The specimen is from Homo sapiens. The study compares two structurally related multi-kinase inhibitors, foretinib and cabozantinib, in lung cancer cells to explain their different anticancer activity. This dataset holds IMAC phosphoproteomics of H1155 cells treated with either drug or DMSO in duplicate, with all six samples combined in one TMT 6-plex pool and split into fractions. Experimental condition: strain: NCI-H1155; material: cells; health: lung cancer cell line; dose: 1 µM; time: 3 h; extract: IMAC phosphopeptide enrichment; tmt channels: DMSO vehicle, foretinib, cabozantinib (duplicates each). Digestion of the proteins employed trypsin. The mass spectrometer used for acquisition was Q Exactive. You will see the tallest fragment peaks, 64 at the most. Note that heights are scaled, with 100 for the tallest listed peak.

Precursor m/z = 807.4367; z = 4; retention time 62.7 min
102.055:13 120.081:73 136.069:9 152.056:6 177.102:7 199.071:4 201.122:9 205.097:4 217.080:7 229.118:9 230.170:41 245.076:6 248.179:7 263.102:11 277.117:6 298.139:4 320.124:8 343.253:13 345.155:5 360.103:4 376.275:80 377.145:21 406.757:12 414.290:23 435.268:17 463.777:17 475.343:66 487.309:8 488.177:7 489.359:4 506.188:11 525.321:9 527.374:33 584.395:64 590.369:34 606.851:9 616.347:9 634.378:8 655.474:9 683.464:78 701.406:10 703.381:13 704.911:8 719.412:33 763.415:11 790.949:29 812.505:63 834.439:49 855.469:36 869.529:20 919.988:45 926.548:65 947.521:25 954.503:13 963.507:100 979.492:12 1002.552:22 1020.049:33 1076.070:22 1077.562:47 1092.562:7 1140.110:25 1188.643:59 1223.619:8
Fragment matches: 376.275 -> y1; 475.343 -> y2; 590.369 -> y3; 719.412 -> y4; 834.439 -> y5; 947.521 -> y6; 790.949 -> y9++; 855.469 -> y10++; 919.988 -> y11++; 963.507 -> y12++; 1020.049 -> y13++; 1077.562 -> y14++; 343.253 -> b1; 414.290 -> b2; 527.374 -> b3; 584.395 -> b4; 683.464 -> b5; 812.505 -> b6; 869.529 -> b7; 926.548 -> b8; 1188.643 -> b10; 1002.552 -> b15++; 701.406 -> y4-H2O; 954.503 -> y12-H2O++; 177.102 -> int(GF-CO); 199.071 -> int(SE-H2O); 201.122 -> int(LS); 205.097 -> int(GF); 217.080 -> int(SE); 229.118 -> int(VE); 245.076 -> int(DE); 263.102 -> int(FD); 277.117 -> int(FE); 320.124 -> int(GFD); 360.103 -> int(DED); 377.145 -> int(GGFD); 487.309 -> int(EK[+229.1629]); 616.347 -> int(EEK[+229.1629]); 634.378 -> int(EK[+229.1629]F); 703.381 -> int(SEEK[+229.1629]); 763.415 -> int(EEK[+229.1629]F); 102.055 -> Imm-E; 120.081 -> Imm-F; 230.170 -> intact tag
Peptide: [+229.1629]-LAIGVEGGFDLSEEK[+229.1629]FELDEDVK[+229.1629] - 99%
Modifications: a TMT 6/10/11-plex tag on the N-terminus, a TMT 6/10/11-plex tag on K15 and a TMT 6/10/11-plex tag on K23; Calculated mass: 3225.7265 Da; Precursor mass error: -2.7 ppm; Explained intensity: 86%; Cleavages seen: 21 of 22; Organism: Homo sapiens; Order taken from the database: F16-E17